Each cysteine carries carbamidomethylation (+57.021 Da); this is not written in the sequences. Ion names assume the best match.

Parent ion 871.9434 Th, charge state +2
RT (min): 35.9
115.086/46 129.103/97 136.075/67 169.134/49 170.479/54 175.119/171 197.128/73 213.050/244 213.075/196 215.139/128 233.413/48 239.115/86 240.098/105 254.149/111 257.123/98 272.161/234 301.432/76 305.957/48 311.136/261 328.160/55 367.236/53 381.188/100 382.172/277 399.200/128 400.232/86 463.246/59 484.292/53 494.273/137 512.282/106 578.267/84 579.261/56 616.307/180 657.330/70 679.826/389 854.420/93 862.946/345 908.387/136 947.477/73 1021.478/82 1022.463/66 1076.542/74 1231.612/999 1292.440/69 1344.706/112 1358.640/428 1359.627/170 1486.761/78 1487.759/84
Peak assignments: y1+ = 175.119 | y3+ = 463.246 | y4+ = 578.267 | y7+ = 908.387 | y8+ = 1021.478 | y10+ = 1231.612 | y10++ = 616.307 | y11+ = 1344.706 | y13+ = 1486.761 | b2+ = 257.123 | b3+ = 328.160 | b4+ = 399.200 | b5+ = 512.282 | b2-H2O+ = 239.115 | b2-NH3+ = 240.098 | b3-NH3+ = 311.136 | b4-H2O+ = 381.188 | b4-NH3+ = 382.172 | b5-H2O+ = 494.273 | precursor-H2O++ = 862.946 | internal LT-H2O = 197.128 | internal LT = 215.139 | y13+ isotope = 1487.759
Match: QQAALPLLTNDDCKR - 99%
Modifications: only the fixed ones
Elemental formula: C72H123N23O25S
Error: -3.4 ppm
Share of listed intensity explained: 57%
Cleavages seen: 9 of 14
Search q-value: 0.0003
From protein: chymotrypsin (ctrb.1, Q7SX97)
Position in protein: 174-188
Taxon: Danio rerio
Neutral mass: 1741.872 Da

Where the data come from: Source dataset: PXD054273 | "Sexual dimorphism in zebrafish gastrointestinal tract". Species of origin: Danio rerio. The sample: material: gastrointestinal tract. The proteins were cleaved with trypsin. Fragmentation by HCD; spectra measured on Q Exactive HF.